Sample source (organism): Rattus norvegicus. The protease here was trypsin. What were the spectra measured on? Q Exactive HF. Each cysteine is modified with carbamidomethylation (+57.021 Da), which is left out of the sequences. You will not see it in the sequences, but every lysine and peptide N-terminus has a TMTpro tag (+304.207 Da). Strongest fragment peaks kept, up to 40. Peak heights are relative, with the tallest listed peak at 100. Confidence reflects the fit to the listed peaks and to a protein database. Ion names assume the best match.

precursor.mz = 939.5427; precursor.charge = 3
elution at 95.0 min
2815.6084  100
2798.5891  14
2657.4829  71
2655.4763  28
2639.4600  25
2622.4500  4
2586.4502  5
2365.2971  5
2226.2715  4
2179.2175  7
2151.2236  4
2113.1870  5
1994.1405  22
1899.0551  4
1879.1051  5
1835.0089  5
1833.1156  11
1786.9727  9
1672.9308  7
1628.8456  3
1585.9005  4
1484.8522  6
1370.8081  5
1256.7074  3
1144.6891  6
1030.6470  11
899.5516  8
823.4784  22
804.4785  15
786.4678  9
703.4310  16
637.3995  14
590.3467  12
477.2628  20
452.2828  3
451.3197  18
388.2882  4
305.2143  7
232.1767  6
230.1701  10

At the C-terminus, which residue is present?
Residue: lysine (K).

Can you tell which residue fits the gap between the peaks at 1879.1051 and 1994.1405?
Spacing 115.0354 -> aspartate (D), residue mass 115.0269.

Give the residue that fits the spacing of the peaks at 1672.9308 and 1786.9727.
A difference of 114.0419 is observed; it matches asparagine (N), residue mass 114.0429.

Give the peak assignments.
[(451.3197, "y1"), (637.3995, "y2"), (823.4784, "y3"), (1370.8081, "y5"), (1484.8522, "y6"), (1585.9005, "y7"), (1672.9308, "y8"), (1786.9727, "y9"), (477.2628, "b2"), (590.3467, "b3"), (703.4310, "b4"), (804.4785, "b5"), (1030.6470, "b7"), (1144.6891, "b8"), (1879.1051, "b12"), (1994.1405, "b13"), (786.4678, "b5-H2O"), (899.5516, "b6-H2O"), (305.2143, "tag ion")]

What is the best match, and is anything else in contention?
GDILTLLNSTNKDWWK
Confidence in the match: firm

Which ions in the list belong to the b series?
b2, b3, b4, b5, b7, b8, b12 and b13.

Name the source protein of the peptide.
Spectrin alpha chain, non-erythrocytic 1 (Sptan1, P16086), residues 991 to 1006 (not unique: other genes encoding it, 2).

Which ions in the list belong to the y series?
y1, y2, y3, y5, y6, y7, y8 and y9.